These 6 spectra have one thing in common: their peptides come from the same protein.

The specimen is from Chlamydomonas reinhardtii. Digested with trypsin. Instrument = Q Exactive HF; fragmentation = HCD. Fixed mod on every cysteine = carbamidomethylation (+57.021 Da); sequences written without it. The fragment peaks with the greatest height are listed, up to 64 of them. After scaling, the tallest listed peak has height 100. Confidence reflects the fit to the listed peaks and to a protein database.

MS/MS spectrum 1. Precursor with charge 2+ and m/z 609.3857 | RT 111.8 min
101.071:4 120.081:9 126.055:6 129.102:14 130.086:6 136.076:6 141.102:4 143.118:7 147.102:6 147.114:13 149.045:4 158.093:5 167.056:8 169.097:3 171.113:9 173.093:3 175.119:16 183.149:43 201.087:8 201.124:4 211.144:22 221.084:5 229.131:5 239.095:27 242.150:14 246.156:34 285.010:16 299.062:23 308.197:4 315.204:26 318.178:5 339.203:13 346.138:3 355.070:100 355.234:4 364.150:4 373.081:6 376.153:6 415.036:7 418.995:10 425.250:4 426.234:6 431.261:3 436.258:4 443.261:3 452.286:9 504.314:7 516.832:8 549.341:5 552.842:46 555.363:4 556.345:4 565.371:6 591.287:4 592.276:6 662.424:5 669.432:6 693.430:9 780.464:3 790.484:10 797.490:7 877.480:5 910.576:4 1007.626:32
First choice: LPPLQLLQPAK - firm
Peak annotations: 101.071 (immonium Q), 129.102 (y1-H2O), 130.086 (y1-NH3), 147.114 (y1), 183.149 (a2), 201.124 (y2-NH3), 211.144 (b2), 308.197 (b3), 315.204 (y3), 339.203 (internal PLQ), 355.234 (internal LQL), 425.250 (y4-H2O), 426.234 (y4-NH3), 436.258 (internal PPLQ), 443.261 (y4), 452.286 (internal PLQL), 504.314 (y9^2), 549.341 (b5), 552.842 (y10^2), 556.345 (y5), 565.371 (internal PLQLL), 662.424 (b6), 669.432 (y6), 693.430 (internal PLQLLQ), 780.464 (y7-NH3), 797.490 (y7), 910.576 (y8), 1007.626 (y9)

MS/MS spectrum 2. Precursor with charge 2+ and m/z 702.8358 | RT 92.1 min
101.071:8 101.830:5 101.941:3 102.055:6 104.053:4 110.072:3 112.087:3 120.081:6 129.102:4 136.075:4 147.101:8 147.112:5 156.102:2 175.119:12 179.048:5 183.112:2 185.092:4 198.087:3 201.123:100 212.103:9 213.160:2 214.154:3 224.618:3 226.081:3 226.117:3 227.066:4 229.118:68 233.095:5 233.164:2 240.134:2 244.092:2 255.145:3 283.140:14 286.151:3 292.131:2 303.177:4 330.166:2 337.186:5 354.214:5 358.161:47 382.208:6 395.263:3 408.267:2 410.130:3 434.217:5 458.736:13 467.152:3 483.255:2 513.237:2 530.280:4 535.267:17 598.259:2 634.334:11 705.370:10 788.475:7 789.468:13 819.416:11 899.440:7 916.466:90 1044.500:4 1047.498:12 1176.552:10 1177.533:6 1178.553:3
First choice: DIEMPNAVTMQR - firm
Peak annotations: 101.071 (immonium Q), 102.055 (immonium E), 104.053 (immonium M), 112.087 (immonium R-NH3), 175.119 (y1), 201.123 (a2), 212.103 (internal PN), 229.118 (b2), 233.095 (internal TM), 283.140 (internal PNA), 286.151 (y2-NH3), 303.177 (y2), 330.166 (a3), 358.161 (b3), 382.208 (internal PNAV), 434.217 (y3), 458.736 (y8^2), 483.255 (internal PNAVT), 535.267 (y4), 634.334 (y5), 705.370 (y6), 819.416 (y7), 899.440 (y8-NH3), 916.466 (y8), 1047.498 (y9), 1176.552 (y10)

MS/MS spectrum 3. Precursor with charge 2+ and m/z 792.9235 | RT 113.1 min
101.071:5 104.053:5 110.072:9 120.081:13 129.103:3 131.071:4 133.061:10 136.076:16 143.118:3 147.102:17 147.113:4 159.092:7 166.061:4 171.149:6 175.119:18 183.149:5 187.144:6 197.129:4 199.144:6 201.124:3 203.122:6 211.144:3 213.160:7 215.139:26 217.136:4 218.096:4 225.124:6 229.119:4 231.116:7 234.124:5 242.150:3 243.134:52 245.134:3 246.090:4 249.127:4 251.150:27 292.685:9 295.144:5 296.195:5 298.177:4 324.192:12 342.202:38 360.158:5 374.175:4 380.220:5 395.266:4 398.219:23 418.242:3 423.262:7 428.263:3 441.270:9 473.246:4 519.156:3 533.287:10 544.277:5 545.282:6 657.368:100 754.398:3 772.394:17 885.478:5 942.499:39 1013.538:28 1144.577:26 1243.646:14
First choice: ELVVMAGLDPAAAATR - firm
Peak annotations: 104.053 (immonium M), 171.149 (internal VV-CO), 175.119 (y1), 199.144 (internal VV), 201.124 (internal LD-CO), 203.122 (internal VM-CO), 213.160 (internal LV), 215.139 (a2), 225.124 (b2-H2O), 229.119 (internal LD), 231.116 (internal VM), 242.150 (internal AGL), 243.134 (b2), 324.192 (b3-H2O), 342.202 (b3), 418.242 (y4), 423.262 (b4-H2O), 441.270 (b4), 657.368 (y7), 772.394 (y8), 885.478 (y9), 942.499 (y10), 1013.538 (y11), 1144.577 (y12), 1243.646 (y13)

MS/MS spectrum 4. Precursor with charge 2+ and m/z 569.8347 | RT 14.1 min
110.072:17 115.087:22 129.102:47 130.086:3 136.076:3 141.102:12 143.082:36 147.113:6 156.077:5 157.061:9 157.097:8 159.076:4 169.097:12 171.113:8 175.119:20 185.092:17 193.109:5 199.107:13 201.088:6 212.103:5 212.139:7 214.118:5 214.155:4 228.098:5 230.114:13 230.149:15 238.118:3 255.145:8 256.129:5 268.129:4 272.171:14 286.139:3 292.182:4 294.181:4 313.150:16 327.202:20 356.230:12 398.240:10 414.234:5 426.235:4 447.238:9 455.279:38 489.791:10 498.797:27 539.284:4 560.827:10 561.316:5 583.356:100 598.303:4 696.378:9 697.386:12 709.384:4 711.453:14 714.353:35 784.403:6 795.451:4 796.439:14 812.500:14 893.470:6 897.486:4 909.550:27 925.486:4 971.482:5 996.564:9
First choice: AASPTKPTLPR - firm
Peak annotations: 115.087 (a2), 143.082 (b2), 157.097 (internal SP-CO), 159.076 (internal AS), 171.113 (internal PT-CO), 175.119 (y1), 185.092 (internal SP), 199.107 (internal PT), 212.103 (b3-H2O), 212.139 (internal TK-H2O), 230.114 (b3), 230.149 (internal TK), 238.118 (internal ASP-H2O), 255.145 (y2-NH3), 256.129 (internal ASP), 268.129 (internal SPT-H2O), 272.171 (y2), 286.139 (internal SPT), 292.182 (y5^2), 327.202 (internal PTK), 356.230 (y6^2), 398.240 (y7-NH3^2), 414.234 (internal SPTK), 455.279 (y8^2), 489.791 (y9-H2O^2), 498.797 (y9^2), 539.284 (b6-NH3), 560.827 (parent-H2O^2), 561.316 (parent-NH3^2), 583.356 (y5), 711.453 (y6), 812.500 (y7), 909.550 (y8)

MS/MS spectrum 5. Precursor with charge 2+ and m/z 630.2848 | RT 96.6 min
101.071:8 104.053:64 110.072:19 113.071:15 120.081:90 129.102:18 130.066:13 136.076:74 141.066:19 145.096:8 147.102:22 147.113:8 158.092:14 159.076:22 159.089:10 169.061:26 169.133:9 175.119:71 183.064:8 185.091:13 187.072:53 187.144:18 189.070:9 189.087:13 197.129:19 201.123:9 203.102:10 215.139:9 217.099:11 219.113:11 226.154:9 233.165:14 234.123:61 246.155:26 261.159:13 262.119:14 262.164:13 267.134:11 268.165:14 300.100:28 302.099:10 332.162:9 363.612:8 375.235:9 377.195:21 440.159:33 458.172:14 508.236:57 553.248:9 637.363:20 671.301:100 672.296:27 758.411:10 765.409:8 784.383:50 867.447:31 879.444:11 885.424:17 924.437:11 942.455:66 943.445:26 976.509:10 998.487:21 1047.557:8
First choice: EGMGTLYMMAR - firm
Peak annotations: 104.053 (immonium M), 136.076 (immonium Y), 158.092 (y1-NH3), 159.076 (a2), 169.061 (b2-H2O), 175.119 (y1), 187.072 (b2), 187.144 (internal TL-CO), 189.070 (internal GM), 197.129 (internal TL-H2O), 215.139 (internal TL), 246.155 (y2), 300.100 (b3-H2O), 377.195 (y3), 458.172 (b5-H2O), 508.236 (y4), 671.301 (y5), 784.383 (y6), 885.424 (y7), 924.437 (y8-H2O), 942.455 (y8)

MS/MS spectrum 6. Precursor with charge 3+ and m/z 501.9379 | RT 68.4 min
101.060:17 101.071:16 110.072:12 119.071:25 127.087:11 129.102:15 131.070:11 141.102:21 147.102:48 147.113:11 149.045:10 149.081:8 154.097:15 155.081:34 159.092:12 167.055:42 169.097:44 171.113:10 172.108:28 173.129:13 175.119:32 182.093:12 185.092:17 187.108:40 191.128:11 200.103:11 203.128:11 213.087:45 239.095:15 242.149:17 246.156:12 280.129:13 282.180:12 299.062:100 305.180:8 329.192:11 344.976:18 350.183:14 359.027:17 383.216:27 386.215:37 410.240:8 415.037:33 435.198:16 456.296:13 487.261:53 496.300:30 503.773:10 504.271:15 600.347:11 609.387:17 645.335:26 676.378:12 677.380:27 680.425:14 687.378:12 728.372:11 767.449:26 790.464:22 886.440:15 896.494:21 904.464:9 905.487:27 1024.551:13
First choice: DRYPLTASLTGPGR - firm
Peak annotations: 175.119 (y1), 329.192 (y3), 386.215 (y4), 435.198 (b3), 487.261 (y5), 600.347 (y6), 645.335 (b5), 687.378 (y7), 728.372 (b6-H2O), 886.440 (b8-H2O)

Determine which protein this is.
Uncharacterized protein (CHLRE_13g567363v5, A0A2K3CZD8).

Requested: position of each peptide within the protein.
DIEMPNAVTMQR (41-52), AASPTKPTLPR (53-63), DRYPLTASLTGPGR (76-89), EGMGTLYMMAR (172-182), LPPLQLLQPAK (236-246), ELVVMAGLDPAAAATR (309-324).

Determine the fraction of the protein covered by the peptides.
Coverage 15% (75/490 residues).